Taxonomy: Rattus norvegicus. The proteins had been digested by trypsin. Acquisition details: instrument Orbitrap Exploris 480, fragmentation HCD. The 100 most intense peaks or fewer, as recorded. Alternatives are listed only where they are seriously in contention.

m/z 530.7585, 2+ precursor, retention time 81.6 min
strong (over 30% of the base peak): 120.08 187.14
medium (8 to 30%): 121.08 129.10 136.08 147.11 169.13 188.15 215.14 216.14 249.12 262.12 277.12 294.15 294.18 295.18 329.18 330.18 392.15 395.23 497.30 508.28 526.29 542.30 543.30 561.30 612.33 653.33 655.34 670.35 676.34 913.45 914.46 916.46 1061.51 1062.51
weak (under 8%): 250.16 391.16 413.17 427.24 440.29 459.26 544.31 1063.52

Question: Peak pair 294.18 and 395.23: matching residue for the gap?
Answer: The residue matching the gap of 101.05 is threonine (T), residue mass 101.05.

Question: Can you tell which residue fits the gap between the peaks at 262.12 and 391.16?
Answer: The two peaks differ by 129.04; this matches glutamate (E), residue mass 129.04.

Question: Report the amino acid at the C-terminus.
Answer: K, that is, lysine.

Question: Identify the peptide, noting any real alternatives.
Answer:
- FNEQFTFK, 99%

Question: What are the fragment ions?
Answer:
147.11 y1
294.18 y2
395.23 y3
542.30 y4
670.35 y5
913.45 y7
262.12 b2
391.16 b3
129.10 y1-H2O
653.33 y5-NH3
120.08 immonium F
121.08 immonium F isotope
914.46 y7 isotope